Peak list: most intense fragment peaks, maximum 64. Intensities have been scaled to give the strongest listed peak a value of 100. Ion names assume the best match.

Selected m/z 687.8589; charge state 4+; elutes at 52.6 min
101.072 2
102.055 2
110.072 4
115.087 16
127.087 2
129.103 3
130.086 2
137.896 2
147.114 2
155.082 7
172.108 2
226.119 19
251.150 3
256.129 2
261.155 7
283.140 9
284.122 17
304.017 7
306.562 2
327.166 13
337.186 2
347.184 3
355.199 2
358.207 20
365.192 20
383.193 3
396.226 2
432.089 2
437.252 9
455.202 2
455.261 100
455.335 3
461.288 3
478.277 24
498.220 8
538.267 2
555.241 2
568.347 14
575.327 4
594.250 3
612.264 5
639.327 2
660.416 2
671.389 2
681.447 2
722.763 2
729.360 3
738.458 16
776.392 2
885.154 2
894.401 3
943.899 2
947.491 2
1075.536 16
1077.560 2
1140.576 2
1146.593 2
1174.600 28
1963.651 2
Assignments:
147.114,y1 +K
261.155,y3 +GG
358.207,y4 +P
455.261,y5 +P
568.347,y6 +I
738.458,y8 +GI
639.327,b5
776.392,b6 +H
1075.536,b9 +GLE
538.267,b9++
1174.600,b10 +V
729.360,b13++ +PGE
129.103,y1-H2O
130.086,y1-NH3
127.087,internal PG-CO
155.082,internal PG
226.119,internal PQ
251.150,internal LH
283.140,internal GPQ
284.122,internal PGE
383.193,internal EVPG
396.226,internal PQGI
498.220,internal PGEVD
555.241,internal PGEVDG
101.072,imm(Q)
102.055,imm(E)
110.072,imm(H)
Best hit: TTLHWHGLEVPGEVDGGPQGIIPPGGK
Match probability: 90%
Mods: none | Formula: C124H190N34O37 | Precursor mass error: +1.2 ppm | Bond coverage: 11 of 26 | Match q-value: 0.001 | Source protein: Multicopper oxidase CueO (cueO, Q8X947) | Residues: 98-124 | Measured neutral mass: 2747.406 Da | Peptide ends: one end was not made by the enzyme | Residues the ladder does not order: T1-W5, G7-E9, P11-E13, V14-Q19, G20-I21

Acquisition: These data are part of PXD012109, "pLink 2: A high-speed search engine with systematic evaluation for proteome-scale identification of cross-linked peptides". In terms of species, the sample is from Escherichia coli. Experimental condition: material: periplasmic proteins; medium: M9 medium; mixed: unlabeled and 15N-labeled cells; fraction: 7. Protease used: trypsin. Fragmentation by HCD; spectra measured on Q Exactive.